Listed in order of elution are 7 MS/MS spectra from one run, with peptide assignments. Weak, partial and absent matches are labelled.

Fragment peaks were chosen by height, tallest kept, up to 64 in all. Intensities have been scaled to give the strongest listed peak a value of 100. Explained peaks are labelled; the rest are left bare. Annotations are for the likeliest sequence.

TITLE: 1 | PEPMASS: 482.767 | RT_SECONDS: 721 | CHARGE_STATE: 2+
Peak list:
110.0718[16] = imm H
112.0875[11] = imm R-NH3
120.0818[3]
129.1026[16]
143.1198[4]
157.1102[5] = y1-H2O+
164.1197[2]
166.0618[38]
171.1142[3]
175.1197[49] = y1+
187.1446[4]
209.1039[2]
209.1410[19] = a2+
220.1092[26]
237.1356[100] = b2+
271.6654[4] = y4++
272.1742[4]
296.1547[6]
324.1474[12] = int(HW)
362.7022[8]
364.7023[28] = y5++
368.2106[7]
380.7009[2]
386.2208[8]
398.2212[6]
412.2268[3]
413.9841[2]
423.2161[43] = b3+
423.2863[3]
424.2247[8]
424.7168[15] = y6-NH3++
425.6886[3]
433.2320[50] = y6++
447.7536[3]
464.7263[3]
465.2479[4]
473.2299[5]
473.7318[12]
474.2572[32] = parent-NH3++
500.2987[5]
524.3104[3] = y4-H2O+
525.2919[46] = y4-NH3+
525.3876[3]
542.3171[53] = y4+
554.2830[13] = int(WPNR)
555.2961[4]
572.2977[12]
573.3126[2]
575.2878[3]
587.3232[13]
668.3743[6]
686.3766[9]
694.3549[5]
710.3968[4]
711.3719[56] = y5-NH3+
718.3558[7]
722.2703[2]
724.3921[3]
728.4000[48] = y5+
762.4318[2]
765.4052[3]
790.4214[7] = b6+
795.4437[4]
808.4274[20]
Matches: {"VHWPNRR": "40%"}

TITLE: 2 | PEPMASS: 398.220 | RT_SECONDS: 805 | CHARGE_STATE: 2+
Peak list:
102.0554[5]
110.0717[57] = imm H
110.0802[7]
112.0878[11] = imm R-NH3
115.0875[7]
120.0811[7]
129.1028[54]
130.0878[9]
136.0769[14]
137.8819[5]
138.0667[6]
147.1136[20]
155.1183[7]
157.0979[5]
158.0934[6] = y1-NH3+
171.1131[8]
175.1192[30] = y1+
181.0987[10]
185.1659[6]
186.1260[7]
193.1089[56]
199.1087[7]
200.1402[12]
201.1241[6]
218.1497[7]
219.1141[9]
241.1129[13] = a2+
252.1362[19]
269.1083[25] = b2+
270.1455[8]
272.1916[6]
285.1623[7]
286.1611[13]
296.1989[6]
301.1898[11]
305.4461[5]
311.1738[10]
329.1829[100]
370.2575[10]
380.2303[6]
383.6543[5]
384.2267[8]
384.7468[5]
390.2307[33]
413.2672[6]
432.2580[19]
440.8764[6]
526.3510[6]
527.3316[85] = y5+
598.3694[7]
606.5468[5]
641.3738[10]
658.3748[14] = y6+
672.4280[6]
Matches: {"HMPALAR": "35%"}

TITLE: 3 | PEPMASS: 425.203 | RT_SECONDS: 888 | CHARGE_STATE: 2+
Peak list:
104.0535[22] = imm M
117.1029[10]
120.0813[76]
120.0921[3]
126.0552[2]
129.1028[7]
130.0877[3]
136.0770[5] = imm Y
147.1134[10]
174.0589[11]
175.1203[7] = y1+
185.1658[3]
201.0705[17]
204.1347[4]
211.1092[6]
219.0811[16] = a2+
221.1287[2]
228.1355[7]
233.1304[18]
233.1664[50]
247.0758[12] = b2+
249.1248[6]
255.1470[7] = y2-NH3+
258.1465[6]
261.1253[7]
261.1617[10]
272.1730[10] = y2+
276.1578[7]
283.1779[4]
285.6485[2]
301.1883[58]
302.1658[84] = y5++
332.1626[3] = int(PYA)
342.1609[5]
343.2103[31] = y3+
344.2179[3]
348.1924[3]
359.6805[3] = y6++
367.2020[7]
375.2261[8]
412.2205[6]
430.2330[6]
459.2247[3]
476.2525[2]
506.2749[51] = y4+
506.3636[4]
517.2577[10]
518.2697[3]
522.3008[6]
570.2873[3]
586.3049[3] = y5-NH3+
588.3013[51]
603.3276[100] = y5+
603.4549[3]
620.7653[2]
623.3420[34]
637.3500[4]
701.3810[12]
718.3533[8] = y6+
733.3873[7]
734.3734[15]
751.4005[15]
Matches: {"MDPYAPR": "95%"}
Calculated mass: 848.3851 Da
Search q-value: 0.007
Protein match: Fumarate hydratase subunit beta (SAMN02745219_00423, A0A1M6BK65)
Stretches of unproven order: none
Likely interfering peptide: VQTFVEK (2+), giving 147.11 y1+ | 228.14 b2+ | 276.16 y2+ | 375.23 y3+ | 476.25 b4+ | 623.34 y5+ | 751.40 y6+

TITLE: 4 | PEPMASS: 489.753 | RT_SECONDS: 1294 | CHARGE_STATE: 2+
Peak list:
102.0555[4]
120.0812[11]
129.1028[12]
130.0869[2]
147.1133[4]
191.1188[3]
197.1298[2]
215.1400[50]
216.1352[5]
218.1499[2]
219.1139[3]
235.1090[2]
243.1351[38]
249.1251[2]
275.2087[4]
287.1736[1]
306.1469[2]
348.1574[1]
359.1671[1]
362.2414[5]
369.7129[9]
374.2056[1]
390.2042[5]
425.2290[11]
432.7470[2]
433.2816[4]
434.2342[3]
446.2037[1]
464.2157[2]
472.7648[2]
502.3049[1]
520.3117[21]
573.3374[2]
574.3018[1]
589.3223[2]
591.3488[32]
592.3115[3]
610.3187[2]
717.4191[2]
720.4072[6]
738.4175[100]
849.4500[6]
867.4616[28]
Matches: unknown

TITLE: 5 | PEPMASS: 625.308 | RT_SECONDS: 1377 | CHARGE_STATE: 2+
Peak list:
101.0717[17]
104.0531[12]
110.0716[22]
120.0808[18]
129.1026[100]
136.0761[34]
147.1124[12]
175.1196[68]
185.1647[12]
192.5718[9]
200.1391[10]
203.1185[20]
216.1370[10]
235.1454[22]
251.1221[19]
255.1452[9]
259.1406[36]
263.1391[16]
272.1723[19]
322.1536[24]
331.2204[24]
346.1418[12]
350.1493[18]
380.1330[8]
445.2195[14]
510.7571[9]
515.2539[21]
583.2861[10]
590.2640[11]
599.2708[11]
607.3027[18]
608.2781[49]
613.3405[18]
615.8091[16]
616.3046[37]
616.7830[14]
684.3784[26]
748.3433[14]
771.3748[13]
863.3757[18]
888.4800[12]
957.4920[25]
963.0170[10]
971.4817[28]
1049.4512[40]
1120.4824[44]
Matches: none found

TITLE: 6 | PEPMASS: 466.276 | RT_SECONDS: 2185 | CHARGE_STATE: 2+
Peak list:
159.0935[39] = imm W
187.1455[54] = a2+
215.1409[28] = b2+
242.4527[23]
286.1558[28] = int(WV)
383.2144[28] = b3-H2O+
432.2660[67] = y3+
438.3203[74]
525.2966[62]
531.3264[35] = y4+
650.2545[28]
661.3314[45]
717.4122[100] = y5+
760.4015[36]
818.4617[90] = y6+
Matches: {"ITWVWVK": "90%"}
Calculated mass: 930.5327 Da
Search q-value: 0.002
Stretches of unproven order: W5-K7

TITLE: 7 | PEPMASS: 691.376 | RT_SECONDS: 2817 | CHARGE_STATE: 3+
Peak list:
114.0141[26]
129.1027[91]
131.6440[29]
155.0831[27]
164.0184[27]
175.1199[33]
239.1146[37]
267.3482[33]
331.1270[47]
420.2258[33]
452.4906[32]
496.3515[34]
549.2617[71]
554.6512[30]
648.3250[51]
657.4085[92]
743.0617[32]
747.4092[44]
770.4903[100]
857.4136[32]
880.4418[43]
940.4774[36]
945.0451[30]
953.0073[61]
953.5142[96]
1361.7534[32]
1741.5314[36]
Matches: no peptide assigned

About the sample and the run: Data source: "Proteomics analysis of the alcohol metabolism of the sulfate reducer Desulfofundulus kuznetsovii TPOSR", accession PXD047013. Sample: Desulfofundulus sp. TPOSR. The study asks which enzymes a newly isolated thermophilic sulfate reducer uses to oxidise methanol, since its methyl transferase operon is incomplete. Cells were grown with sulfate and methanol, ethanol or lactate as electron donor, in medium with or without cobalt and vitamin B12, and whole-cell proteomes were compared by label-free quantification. Sample conditions: strain: TPOSR (DSM 110707); genome: GCF_011393055.1; material: cells; treatment: lactate (20 mM) as electron donor; time: mid-exponential phase. The digestion used trypsin. The mass spectrometer used was Orbitrap Exploris 480, with HCD as the fragmentation method.